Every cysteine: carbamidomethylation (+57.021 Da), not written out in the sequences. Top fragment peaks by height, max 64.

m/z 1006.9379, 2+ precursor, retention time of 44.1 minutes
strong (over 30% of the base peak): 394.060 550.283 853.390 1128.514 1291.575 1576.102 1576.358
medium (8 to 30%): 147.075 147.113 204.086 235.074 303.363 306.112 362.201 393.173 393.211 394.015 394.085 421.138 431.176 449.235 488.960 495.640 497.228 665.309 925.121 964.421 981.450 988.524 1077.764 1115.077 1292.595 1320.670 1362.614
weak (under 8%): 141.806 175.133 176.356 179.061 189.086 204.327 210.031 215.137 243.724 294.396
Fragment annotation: y1 (147.113) | b2 (189.086) | internal TL (215.137) | internal SM[Oxidation] (235.074) | internal SM[Oxidation]A (306.112) | y3 (362.201) | internal DSM[Oxidation]A (421.138) | y4 (449.235) | y5 (550.283) | y6 (665.309) | y8 (853.390) | y9-17 (964.421) | y9 (981.450) | y10 (1128.514) | y11 (1291.575) | y12 (1362.614)
Best match: STLDSM[Oxidation]AYFQSTDTSNTK 99%
Formula: C83H129N21O35S
Calculated monoisotopic mass: 2011.8681 Da
Error: -3.4 ppm
Explained intensity: 46%
Protein: GMP synthase (glutamine-hydrolyzing) (G4M0Y0)
Position in protein: 329-346
Species: Schistosoma mansoni
Residues whose order the peaks leave open: S1-T2, L3-M6, S11-T12, N16-T17

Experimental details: Taxon: Schistosoma mansoni. The peptides result from digestion with trypsin. The spectra were recorded on Q Exactive HF.